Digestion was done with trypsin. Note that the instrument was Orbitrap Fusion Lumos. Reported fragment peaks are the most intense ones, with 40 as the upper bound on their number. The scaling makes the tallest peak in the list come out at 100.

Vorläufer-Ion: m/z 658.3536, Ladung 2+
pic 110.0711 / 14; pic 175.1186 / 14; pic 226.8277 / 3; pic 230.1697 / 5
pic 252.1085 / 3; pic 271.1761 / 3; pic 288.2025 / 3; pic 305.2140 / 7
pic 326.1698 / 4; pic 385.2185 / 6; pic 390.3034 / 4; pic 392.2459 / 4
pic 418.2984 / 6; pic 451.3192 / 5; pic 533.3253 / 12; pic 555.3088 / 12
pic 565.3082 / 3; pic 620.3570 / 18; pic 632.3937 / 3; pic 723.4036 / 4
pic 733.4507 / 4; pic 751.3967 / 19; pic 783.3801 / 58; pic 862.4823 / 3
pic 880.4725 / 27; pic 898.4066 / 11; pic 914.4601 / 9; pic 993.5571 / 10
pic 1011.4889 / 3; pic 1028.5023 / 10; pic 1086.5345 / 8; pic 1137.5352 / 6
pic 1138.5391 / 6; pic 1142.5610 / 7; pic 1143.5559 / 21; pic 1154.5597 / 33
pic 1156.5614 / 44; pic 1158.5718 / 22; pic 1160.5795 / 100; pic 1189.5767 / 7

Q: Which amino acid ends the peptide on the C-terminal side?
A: R = arginine.

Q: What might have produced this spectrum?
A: (+304.21)-IDSMYNLR
Estimated confidence: very strong

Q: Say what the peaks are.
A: [(175.1186, "y(1)+"), (271.1761, "y(2)-NH3+"), (288.2025, "y(2)+"), (305.2140, "intact tag"), (385.2185, "y(3)-NH3+"), (390.3034, "a(1)+"), (418.2984, "b(1)+"), (533.3253, "b(2)+"), (565.3082, "y(4)+"), (620.3570, "b(3)+"), (723.4036, "a(4)+"), (751.3967, "b(4)+"), (783.3801, "y(6)+"), (898.4066, "y(7)+"), (914.4601, "b(5)+"), (1028.5023, "b(6)+")]

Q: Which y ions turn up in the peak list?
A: y1, y2, y4, y6 and y7.